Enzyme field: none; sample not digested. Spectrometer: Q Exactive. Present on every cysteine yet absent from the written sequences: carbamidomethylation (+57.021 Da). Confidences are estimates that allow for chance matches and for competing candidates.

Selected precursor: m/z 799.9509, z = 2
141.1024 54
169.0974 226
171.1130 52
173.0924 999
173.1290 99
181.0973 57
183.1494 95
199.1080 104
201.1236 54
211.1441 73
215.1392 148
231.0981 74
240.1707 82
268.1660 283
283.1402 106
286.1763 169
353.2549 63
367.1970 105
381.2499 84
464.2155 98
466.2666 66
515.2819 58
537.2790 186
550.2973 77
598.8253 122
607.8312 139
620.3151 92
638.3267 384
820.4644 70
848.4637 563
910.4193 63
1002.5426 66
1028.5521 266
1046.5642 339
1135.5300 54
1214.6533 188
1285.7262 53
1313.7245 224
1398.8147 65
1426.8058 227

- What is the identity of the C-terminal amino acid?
  Residue: glycine (G).

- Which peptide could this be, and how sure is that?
  LSQHATPLPTPAVLPG (prob. 99%)

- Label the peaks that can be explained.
  141.1024 internal PA-CO, 169.0974 internal PA, 171.1130 internal AV, 173.0924 y2, 173.1290 a2, 181.0973 internal TP-H2O, 183.1494 internal PL-CO, 199.1080 internal TP, 201.1236 b2, 211.1441 internal PL, 268.1660 y3-H2O, 286.1763 y3, 367.1970 internal PTPA, 381.2499 internal PAVL, 466.2666 internal PTPAV, 537.2790 b5, 598.8253 b12-H2O²⁺, 607.8312 b12²⁺, 620.3151 b6-H2O, 638.3267 b6, 820.4644 a8, 848.4637 b8, 1028.5521 b10-H2O, 1046.5642 b10, 1214.6533 b12, 1285.7262 a13, 1313.7245 b13, 1398.8147 a14, 1426.8058 b14

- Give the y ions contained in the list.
  y2 and y3.

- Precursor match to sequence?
  The m/z should be 799.9487 in theory, so the error is +2.8 ppm.